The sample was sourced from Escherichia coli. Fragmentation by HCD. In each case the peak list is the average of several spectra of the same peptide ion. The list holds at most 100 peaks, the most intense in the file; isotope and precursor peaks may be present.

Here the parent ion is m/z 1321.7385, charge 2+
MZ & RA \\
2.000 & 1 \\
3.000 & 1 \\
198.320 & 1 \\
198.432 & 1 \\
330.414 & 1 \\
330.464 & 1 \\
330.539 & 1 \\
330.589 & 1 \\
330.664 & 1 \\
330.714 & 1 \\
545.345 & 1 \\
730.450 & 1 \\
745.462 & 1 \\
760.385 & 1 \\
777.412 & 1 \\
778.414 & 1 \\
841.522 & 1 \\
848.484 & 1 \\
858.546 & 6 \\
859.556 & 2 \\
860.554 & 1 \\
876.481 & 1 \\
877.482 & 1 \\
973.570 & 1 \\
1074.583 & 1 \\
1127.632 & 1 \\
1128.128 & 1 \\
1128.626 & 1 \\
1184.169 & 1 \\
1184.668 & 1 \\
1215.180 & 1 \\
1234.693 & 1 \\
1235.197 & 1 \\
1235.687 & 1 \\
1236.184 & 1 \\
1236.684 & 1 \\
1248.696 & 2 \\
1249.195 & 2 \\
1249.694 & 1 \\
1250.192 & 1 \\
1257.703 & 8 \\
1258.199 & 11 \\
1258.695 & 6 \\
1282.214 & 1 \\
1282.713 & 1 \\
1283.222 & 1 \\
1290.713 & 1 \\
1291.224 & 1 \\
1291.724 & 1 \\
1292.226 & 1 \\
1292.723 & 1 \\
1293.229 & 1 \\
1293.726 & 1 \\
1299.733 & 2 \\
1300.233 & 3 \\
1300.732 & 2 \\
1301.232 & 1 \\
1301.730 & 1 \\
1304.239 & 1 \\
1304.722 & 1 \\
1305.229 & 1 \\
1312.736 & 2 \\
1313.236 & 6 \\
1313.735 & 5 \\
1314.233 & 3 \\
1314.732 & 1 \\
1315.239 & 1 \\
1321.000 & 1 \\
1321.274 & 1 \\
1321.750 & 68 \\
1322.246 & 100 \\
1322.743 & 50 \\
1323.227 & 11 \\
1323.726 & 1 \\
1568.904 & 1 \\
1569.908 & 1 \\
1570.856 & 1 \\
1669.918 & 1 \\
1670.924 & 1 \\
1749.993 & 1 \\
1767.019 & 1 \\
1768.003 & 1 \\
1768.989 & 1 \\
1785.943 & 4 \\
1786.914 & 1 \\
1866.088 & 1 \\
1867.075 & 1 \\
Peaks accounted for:
545.345  y4
745.462  y6
858.546  y7
973.570  y8
1568.904  y14
1767.019  y16
1866.088  y17
777.412  b7
876.481  b8
1074.583  b10
1570.856  b15
1669.918  b16
1127.632  b21^2
1184.169  b22^2
1248.696  b23^2
841.522  y7-17
1749.993  y16-17
760.385  b7-17
848.484  a8
1312.736  precursor-18^2
1313.236  precursor-17^2
1321.750  precursor^2
778.414  b7 13C
859.556  y7 13C
860.554  y7 13C2
877.482  b8 13C
1128.128  b21^2 13C
1128.626  b21^2 13C2
1184.668  b22^2 13C
1249.195  b23^2 13C
1249.694  b23^2 13C2
1250.192  b23^2 13C3
1313.735  precursor-17^2 13C
1314.233  precursor-17^2 13C2
1314.732  precursor-17^2 13C3
1322.246  precursor^2 13C
1322.743  precursor^2 13C2
1323.227  precursor^2 13C3
1569.908  y14 13C
1670.924  b16 13C
1768.003  y16 13C
1768.989  y16 13C2
1867.075  y17 13C
Leading candidate: LTGMAFRVPTPNVSVVDLTVRLEK
Estimated probability: 0.90
Elemental formula: C118H200N32O34S
Bonds covered: 11 of 23
Species: Escherichia coli
Residues the ladder does not order: L1-R7, P9-T10, P11-V15, T19-V20